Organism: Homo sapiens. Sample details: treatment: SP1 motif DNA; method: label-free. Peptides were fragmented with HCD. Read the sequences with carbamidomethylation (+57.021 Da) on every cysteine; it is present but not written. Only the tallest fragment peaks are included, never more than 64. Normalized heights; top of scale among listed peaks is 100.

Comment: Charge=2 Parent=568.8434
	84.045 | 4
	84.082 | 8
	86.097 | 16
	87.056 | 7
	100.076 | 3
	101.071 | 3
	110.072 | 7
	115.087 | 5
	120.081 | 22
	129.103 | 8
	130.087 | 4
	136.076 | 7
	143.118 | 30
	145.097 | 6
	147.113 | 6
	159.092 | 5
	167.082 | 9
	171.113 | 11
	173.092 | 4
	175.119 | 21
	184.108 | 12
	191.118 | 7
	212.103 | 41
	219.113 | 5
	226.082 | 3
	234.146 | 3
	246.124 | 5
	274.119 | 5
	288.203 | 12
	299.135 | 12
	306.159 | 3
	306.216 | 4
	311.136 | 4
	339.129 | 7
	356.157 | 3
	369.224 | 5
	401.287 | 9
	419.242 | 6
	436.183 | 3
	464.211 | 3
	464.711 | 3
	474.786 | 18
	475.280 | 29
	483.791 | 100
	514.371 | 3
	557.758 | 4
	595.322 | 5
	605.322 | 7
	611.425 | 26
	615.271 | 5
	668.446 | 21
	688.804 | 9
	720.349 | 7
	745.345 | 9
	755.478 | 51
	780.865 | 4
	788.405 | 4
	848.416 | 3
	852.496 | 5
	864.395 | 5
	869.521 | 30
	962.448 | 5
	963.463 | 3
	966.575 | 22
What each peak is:
175.119,y1+
288.203,y2+
401.287,y3+
514.371,y4+
611.425,y5+
306.216,y5++
668.446,y6+
755.478,y7+
869.521,y8+
966.575,y9+
483.791,y9++
171.113,b2+
852.496,y8-NH3+
474.786,y9-H2O++
475.280,y9-NH3++
143.118,a2+
184.108,int PN-CO
212.103,int PN
299.135,int PNS
356.157,int PNSG
86.097,imm. L/I
87.056,imm. N
Top hit: AVPNSGPIIIR
How sure: 0.99
Modified residues: none
Molecular formula: C51H89N15O14
Calculated mass: 1135.6713 Da
Precursor mass error: +0.8 ppm
Share of listed intensity explained: 67%
Bond coverage: 9 of 10
Neutral mass: 1135.672 Da